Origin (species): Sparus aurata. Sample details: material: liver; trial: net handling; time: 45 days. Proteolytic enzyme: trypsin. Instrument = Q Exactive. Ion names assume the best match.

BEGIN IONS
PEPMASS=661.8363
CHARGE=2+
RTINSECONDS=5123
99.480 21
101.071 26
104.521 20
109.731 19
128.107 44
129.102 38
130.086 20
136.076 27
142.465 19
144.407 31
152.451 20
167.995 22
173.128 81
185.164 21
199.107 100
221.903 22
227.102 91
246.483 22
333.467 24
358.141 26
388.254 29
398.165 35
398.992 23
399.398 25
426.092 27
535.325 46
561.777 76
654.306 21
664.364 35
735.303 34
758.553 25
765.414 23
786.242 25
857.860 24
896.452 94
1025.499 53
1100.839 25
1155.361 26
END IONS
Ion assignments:
m/z 101.071: imm(Q)
m/z 129.102: y1-H2O
m/z 130.086: y1-NH3
m/z 173.128: a2
m/z 358.141: int(PEM)
m/z 388.254: y3
m/z 535.325: y4
m/z 561.777: y9^2+
m/z 664.364: y5
m/z 735.303: int(PEMTEF)
m/z 765.414: y6
m/z 896.452: y7
m/z 1025.499: y8
Likeliest peptide: VTPEMTEFLQK
Match probability: 99%
PTMs: none; Elemental formula: C59H95N13O19S; Share of listed intensity explained: 43%; Bond coverage: 7 of 10; Source protein: Phosphomannomutase (PMM2, A0A671UVY5); Location: 27-37; Specificity: one end was not made by the enzyme; Stretches of unproven order: V1-T2, L9-K11